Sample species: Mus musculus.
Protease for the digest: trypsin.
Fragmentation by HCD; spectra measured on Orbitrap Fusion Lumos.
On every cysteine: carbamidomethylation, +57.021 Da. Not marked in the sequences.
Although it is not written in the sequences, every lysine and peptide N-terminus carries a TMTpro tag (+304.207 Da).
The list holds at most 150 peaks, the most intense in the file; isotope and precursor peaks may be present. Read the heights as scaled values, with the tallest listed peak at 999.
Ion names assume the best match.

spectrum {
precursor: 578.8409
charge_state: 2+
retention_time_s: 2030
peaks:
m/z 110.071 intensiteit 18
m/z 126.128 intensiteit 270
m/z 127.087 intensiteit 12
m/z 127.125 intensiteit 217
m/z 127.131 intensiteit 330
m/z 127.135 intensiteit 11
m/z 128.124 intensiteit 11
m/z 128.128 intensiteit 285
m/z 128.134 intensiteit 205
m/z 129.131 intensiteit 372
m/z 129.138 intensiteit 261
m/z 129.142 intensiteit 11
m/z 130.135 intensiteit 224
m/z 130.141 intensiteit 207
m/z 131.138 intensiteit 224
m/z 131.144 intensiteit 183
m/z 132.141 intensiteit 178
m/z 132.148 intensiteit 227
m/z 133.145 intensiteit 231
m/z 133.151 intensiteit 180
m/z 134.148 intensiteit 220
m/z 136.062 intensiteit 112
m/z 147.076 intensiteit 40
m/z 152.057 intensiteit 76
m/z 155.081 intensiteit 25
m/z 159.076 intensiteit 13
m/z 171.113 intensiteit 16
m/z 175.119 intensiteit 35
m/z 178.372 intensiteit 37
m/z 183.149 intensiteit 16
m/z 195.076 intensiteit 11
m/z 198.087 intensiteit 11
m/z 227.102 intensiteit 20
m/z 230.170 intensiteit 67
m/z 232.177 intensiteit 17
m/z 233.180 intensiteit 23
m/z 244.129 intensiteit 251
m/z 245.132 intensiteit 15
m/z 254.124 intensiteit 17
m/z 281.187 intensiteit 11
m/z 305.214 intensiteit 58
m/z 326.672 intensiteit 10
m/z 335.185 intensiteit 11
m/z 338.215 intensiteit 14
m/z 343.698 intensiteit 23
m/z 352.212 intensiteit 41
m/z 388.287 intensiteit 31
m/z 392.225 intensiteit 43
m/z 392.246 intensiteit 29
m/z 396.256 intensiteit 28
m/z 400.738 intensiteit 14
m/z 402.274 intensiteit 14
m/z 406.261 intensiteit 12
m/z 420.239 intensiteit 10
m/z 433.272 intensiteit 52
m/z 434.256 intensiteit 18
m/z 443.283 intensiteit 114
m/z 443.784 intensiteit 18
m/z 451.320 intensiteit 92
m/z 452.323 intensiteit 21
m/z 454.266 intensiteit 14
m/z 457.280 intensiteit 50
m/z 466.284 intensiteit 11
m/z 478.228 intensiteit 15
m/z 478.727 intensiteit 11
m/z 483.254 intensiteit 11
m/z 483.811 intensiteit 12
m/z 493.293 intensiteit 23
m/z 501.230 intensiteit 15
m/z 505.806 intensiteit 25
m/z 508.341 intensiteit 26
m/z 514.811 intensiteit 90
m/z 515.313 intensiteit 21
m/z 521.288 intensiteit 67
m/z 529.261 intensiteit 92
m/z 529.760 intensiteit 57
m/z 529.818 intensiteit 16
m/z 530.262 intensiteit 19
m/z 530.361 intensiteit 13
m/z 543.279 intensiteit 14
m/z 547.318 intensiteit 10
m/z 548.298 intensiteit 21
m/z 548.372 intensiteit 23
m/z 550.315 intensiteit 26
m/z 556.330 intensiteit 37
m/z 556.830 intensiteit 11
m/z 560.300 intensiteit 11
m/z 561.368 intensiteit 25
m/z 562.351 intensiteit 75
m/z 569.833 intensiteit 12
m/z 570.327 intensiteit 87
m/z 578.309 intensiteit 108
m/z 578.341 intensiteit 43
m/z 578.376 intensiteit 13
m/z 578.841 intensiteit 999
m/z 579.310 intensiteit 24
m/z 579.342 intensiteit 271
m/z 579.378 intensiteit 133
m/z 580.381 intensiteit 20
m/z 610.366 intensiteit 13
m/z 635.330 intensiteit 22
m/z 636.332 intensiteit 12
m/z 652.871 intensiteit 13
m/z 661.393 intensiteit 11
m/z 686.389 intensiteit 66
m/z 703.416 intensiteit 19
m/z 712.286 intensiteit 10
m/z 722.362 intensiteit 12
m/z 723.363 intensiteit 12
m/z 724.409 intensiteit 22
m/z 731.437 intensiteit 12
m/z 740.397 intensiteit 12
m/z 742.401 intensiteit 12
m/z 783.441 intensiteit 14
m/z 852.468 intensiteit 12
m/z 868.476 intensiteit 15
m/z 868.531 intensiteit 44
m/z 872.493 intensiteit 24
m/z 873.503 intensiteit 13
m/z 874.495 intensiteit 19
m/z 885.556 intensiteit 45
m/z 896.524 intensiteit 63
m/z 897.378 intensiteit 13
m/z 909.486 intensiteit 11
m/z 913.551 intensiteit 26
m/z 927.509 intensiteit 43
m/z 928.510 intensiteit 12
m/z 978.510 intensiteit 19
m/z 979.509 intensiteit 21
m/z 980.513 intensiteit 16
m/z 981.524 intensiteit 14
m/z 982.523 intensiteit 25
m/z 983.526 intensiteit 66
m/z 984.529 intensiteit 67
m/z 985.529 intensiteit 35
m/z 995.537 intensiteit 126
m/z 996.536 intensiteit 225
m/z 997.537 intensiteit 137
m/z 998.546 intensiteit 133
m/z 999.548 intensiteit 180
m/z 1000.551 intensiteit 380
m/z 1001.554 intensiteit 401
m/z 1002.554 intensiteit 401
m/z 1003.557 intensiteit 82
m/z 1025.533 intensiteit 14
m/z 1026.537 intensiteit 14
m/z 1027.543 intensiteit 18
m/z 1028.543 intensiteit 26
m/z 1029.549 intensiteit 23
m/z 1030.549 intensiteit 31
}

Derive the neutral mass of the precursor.
Computed: 1155.667 Da. Method: (m/z − 1.00728) × 2.

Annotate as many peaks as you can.
578.841: precursor++ | 129.131: tag reporter | 127.131: tag reporter | 128.128: tag reporter | 579.342: precursor++ iso1 | 126.128: tag reporter | 129.138: tag reporter | 244.129: y2 | 133.145: tag reporter | 132.148: tag reporter | 131.138: tag reporter | 130.135: tag reporter | 134.148: tag reporter | 127.125: tag reporter | 130.141: tag reporter | 128.134: tag reporter | 131.144: tag reporter | 133.151: tag reporter | 132.141: tag reporter | 570.327: precursor-NH3++ | 686.389: b3-NH3 | 896.524: b5-NH3 | 305.214: tag ion | 433.272: b1 | 457.280: b5++ | 885.556: a5 | 392.225: b4-NH3++ | 147.076: y1 | 913.551: b5 | 505.806: b6++ | 724.409: y6 | 227.102: y2-NH3 | 703.416: b3 | 245.132: y2 iso1 | 783.441: b4-NH3 | 454.266: y4 | 400.738: b4++ | 610.366: y5 | 569.833: precursor-H2O++ | 128.124: tag reporter | 127.135: tag reporter | 129.142: tag reporter | 547.318: b2

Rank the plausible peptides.
QNRPIPQ
Probability correct: 98%

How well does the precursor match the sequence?
The computed m/z is 578.8415; the error is therefore -1.1 ppm.

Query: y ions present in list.
y1, y2, y4, y5 and y6.